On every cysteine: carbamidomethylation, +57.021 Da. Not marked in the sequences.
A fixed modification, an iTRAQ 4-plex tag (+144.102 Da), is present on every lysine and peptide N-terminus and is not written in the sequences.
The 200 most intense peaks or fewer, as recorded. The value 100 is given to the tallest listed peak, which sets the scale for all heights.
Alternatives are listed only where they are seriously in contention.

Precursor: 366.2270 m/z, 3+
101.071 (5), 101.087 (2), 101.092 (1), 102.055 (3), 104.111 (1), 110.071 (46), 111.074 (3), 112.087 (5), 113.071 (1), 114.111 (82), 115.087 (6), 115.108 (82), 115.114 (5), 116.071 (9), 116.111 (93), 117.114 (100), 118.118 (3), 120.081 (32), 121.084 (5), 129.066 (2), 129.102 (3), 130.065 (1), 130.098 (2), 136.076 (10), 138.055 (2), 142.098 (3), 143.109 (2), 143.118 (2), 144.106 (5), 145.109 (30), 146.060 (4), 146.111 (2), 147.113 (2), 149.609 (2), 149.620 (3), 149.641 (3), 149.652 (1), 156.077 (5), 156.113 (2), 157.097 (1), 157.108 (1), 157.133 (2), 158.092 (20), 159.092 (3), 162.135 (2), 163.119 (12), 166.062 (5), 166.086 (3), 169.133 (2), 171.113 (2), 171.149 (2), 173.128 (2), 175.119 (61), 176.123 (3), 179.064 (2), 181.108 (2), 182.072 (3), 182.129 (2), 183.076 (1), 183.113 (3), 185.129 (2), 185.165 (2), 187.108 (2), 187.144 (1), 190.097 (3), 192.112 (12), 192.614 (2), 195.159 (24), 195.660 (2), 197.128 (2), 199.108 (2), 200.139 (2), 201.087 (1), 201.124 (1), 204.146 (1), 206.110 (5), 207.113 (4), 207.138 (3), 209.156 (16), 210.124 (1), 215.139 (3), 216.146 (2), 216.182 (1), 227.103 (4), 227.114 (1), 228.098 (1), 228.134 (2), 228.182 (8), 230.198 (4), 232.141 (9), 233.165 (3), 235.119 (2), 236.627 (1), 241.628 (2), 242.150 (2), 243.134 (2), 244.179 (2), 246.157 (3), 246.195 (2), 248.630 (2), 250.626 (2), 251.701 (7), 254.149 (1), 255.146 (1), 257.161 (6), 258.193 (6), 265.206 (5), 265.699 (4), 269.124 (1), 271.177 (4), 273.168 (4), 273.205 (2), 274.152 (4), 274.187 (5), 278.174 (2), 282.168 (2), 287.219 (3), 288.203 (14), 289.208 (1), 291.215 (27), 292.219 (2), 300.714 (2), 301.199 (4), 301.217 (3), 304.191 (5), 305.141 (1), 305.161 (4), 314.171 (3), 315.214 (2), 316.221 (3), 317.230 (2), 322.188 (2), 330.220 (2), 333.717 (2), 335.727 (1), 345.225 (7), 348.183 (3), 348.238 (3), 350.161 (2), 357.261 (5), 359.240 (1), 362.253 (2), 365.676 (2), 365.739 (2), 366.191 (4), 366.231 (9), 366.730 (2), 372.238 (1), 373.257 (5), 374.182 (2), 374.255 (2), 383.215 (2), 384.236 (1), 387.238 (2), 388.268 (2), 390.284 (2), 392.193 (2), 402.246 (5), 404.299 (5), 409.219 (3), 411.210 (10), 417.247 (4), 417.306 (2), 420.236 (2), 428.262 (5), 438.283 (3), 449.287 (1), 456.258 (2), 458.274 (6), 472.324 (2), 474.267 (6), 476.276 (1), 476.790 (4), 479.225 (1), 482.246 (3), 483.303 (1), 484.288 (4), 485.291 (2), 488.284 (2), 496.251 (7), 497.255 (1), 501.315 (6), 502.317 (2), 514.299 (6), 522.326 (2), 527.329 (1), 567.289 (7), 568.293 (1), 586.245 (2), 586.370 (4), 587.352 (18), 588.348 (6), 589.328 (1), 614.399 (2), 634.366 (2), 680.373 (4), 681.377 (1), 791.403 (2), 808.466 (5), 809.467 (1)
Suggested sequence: KIASSFR
Match confidence: tentative, 50%
Next best: KLASSFR, tentative, 50%
Precursor neutral mass: 1095.659 Da
Assignments (top candidate): 117.114 (reporter); 116.111 (reporter); 114.111 (reporter); 115.108 (reporter); 175.119 (y1); 120.081 (F immonium); 145.109 (whole tag); 158.092 (y1-NH3); 209.156 (b1^2); 366.231 (precursor^3); 496.251 (y4); 567.289 (y5); 115.114 (reporter); 121.084 (F immonium M+1); 112.087 (R-NH3 immonium); 305.161 (y2-NH3); 680.373 (y6); 265.699 (b2^2); 301.217 (b3^2); 118.118 (reporter M+1); 176.123 (y1 M+1); 409.219 (y3); 417.306 (b1); 146.111 (whole tag M+1); 392.193 (y3-NH3); 322.188 (y2); 248.630 (y4^2); 568.293 (y5 M+1); 335.727 (b4-H2O^2); 479.225 (y4-NH3); 681.377 (y6 M+1); 497.255 (y4 M+1); 157.108 (y1-H2O)

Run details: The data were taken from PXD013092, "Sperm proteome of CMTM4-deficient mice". In terms of species, the sample is from Mus musculus. Proteins were subjected to digestion with trypsin. The mass spectrometer used for acquisition was Q Exactive.